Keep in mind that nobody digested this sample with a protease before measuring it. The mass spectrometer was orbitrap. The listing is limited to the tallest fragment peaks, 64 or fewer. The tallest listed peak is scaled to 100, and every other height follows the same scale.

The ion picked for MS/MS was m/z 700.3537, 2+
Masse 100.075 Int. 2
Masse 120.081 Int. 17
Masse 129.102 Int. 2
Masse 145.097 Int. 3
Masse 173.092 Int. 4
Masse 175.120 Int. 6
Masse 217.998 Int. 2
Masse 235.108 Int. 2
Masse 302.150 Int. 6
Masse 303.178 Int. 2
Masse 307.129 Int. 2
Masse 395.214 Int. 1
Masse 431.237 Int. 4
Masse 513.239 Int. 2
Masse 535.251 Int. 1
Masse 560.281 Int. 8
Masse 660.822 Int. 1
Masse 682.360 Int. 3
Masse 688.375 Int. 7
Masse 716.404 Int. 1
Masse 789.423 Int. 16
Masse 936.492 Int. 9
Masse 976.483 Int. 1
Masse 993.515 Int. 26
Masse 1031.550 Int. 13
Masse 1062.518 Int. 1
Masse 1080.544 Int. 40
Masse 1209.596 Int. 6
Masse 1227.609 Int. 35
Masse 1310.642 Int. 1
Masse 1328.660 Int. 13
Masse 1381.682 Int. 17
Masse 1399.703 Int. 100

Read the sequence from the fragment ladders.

The uncharged mass of the precursor at m/z 700.3537 (2+) is 1398.693 Da.

y ladder as read from the C-terminus, with water plus a proton (19.018) as the base:
y1 175.120: +156.102 = R
y2 303.178: +128.058 = Q
y3 431.237: +128.059 = Q
y4 560.281: +129.044 = E
y5 688.375: +128.094 = K
y6 789.423: +101.048 = T
y7 936.492: +147.069 = F
y8 993.515: +57.023 = G
y9 1080.544: +87.029 = S
y10 1227.609: +147.065 = F
y11 1328.660: +101.051 = T
MH+ exceeds the last y ion by 71.04, corresponding to A

The peptide assignment is ATFSGFTKEQQR, for which the calculated mass is 1398.689 Da.

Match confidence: 0.99
Annotation:
1399.703  precursor
1080.544  y9
1227.609  y10
993.515  y8
120.081  imm. F
789.423  y6
1328.660  y11
936.492  y7
560.281  y4
688.375  y5
302.150  b3-H2O
175.120  y1
1209.596  y10-H2O
173.092  b2
431.237  y3
145.097  a2
235.108  internal-FS
303.178  y2
395.214  y6++
1310.642  y11-H2O
976.483  y8-NH3